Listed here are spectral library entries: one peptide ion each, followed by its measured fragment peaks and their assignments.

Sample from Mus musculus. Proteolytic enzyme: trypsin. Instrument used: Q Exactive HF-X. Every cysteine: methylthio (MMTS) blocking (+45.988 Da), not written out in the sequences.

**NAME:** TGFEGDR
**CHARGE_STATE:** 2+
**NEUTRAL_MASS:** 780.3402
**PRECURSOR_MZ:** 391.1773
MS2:
[108.255,0.024]
[109.319,0.022]
[120.081,0.143] <imm(F)>
[120.466,0.028]
[122.504,0.021]
[131.082,0.046] <a2>
[149.024,1.000]
[159.077,0.047] <b2>
[167.034,0.127]
[175.119,0.055] <y1>
[190.151,0.022]
[213.864,0.064]
[268.408,0.023]
[279.160,0.026]
[295.550,0.024]
[302.180,0.028]
[347.168,0.063] <y3>
[356.071,0.026]
[476.210,0.050] <y4>
[623.281,0.048] <y5>
[680.300,0.057] <y6>
Certainty: 99%